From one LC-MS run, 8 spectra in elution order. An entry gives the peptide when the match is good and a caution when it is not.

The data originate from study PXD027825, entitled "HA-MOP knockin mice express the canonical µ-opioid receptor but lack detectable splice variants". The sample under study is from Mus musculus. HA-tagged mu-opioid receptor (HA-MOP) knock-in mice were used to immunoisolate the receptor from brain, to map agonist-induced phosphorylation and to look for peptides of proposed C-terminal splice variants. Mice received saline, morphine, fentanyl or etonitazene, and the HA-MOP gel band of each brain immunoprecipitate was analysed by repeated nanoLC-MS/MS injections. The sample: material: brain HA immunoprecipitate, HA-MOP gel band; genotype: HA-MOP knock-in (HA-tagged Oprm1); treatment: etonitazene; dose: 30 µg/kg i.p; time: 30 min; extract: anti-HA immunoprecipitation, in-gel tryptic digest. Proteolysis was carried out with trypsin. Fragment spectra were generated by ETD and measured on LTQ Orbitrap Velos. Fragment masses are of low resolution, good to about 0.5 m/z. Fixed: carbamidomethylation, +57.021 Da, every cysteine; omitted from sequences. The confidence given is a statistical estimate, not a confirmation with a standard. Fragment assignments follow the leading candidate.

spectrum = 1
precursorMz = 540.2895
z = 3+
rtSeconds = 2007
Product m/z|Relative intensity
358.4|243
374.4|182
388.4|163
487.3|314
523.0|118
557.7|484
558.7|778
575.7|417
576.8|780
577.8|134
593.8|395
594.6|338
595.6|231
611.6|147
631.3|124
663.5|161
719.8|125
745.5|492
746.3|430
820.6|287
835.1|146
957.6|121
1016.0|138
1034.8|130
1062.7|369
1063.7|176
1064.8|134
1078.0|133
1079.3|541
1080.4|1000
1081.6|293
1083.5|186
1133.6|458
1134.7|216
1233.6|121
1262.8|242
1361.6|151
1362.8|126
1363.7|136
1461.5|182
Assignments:
mz,ion
358.4,z(3)
487.3,z(4)
820.6,z(7)
957.6,z(8)
523.0,z(9)^2
388.4,c(3)
663.5,c(6)
1133.6,c(10)
1262.8,c(11)
745.5,z(13)^2 or c(13)^2
Assignment: LKETSSHVPHEINK [99%]
Theoretical neutral mass: 1617.8475 Da
Share of listed intensity explained: 23%
Bonds covered: 6 of 13
Observed mass: 1617.847 Da

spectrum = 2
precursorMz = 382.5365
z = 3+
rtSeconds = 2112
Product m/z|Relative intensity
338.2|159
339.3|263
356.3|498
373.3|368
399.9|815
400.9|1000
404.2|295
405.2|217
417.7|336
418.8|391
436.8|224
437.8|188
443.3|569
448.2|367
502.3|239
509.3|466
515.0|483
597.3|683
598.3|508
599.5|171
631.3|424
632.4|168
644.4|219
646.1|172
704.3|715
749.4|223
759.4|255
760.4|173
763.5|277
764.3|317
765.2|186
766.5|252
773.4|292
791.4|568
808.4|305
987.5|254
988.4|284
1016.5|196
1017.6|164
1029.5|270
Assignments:
mz,ion
356.3,z(3)
443.3,z(4)
597.3,z(6)
808.4,z(9)
448.2,z(10)^2
339.3,c(3)
704.3,c(8)
791.4,c(9)
1016.5,c(11)
Assignment: SFSGPGGPSKPK [99%]
Theoretical neutral mass: 1144.5877 Da
Share of listed intensity explained: 30%
Bonds covered: 6 of 11
Observed mass: 1144.588 Da

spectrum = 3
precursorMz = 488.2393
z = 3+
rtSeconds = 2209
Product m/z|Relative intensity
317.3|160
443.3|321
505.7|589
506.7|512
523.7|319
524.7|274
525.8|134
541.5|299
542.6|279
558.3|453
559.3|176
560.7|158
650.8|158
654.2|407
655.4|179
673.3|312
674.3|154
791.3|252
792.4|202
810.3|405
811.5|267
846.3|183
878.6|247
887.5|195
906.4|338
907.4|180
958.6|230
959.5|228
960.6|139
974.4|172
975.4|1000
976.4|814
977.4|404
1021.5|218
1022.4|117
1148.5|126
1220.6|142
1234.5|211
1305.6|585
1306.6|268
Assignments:
mz,ion
317.3,z(3)
654.2,z(6)
791.3,z(7)
906.4,z(8)
1021.5,z(9)
443.3,c(5)
558.3,c(6)
673.3,c(7)
810.3,c(8)
505.7,c(10)^2
1234.5,c(12)
1305.6,c(13)
Assignment: SPLAGDDHSIHSAR [99%]
Theoretical neutral mass: 1461.6961 Da
Share of listed intensity explained: 36%
Bonds covered: 8 of 13
Observed mass: 1461.696 Da

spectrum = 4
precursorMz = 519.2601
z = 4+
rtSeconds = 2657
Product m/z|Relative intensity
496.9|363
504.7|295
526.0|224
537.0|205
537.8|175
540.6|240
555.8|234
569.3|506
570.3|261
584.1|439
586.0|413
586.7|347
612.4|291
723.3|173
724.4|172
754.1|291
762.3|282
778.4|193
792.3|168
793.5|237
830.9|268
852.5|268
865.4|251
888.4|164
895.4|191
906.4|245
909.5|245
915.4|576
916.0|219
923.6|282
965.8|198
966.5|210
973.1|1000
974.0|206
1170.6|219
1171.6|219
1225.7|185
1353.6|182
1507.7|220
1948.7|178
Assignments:
mz,ion
792.3,z(7)
496.9,z(9)^2
540.6,z(10)^2
584.1,z(11)^2
612.4,z(12)^2
754.1,z(15)^2
830.9,z(17)^2
569.3,c(6)
723.3,c(8)
852.5,c(9)
909.5,c(10)
1170.6,c(13)
586.0,c(13)^2
865.4,c(18)^2
973.1,c(20)^2
915.4,c(19)^2 or z(19)^2
Assignment: TKAPGPGPEGSSSLHPNPTDK [99%]
Theoretical neutral mass: 2073.0127 Da
Share of listed intensity explained: 52%
Bonds covered: 11 of 20
Observed mass: 2073.011 Da

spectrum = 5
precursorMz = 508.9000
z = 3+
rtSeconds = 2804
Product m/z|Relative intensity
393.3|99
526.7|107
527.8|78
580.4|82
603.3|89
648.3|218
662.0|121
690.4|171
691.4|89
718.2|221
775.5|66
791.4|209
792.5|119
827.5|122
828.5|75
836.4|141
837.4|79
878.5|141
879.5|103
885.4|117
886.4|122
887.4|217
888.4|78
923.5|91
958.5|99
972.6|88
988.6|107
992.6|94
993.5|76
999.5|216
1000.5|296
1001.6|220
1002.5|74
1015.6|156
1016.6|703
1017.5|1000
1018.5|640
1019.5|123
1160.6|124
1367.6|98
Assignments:
mz,ion
393.3,z(3)
603.3,z(5)
690.4,z(6)
791.4,z(7)
878.5,z(8)
992.6,z(9)
648.3,c(6)
836.4,c(8)
923.5,c(9)
1367.6,c(13)
Assignment: SDGCPNSTSLPHPR [90%]
Theoretical neutral mass: 1523.6787 Da
Share of listed intensity explained: 19%
Bonds covered: 7 of 13
Observed mass: 1523.678 Da

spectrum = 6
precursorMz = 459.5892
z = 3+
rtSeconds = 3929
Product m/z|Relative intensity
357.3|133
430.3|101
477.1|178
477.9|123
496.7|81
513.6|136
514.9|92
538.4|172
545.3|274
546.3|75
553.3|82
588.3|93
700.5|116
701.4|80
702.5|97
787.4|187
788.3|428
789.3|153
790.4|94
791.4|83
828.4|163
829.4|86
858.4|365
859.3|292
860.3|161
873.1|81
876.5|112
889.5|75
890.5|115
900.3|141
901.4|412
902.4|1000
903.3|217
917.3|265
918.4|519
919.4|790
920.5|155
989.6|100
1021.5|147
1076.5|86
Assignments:
mz,ion
357.3,z(3)
889.5,z(7)
538.4,z(9)^2
588.3,c(6)
702.5,c(7)
1021.5,c(9)
Assignment: ALTSVVNYREPK [90%]
Theoretical neutral mass: 1375.7460 Da
Share of listed intensity explained: 9%
Bonds covered: 5 of 11
Observed mass: 1375.746 Da

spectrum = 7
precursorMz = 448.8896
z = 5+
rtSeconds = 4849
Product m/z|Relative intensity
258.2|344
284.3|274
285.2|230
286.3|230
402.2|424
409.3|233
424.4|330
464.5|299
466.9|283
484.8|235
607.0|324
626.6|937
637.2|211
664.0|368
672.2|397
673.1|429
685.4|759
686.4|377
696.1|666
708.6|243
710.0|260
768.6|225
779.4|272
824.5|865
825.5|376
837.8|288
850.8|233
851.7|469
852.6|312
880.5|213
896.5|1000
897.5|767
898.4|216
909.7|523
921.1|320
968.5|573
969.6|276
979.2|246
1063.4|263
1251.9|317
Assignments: -
Assignment: not identified
Observed mass: 2239.412 Da

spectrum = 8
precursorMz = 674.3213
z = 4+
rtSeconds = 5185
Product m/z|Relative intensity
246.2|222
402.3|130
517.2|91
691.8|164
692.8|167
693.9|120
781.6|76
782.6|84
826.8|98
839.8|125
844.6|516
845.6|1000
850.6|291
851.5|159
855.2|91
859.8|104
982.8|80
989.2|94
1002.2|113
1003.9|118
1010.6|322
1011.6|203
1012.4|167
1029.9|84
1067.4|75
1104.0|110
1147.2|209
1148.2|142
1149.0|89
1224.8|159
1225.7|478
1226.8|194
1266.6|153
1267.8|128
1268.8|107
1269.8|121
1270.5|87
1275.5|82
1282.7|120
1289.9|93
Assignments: -
Assignment: unassigned
Observed mass: 2693.256 Da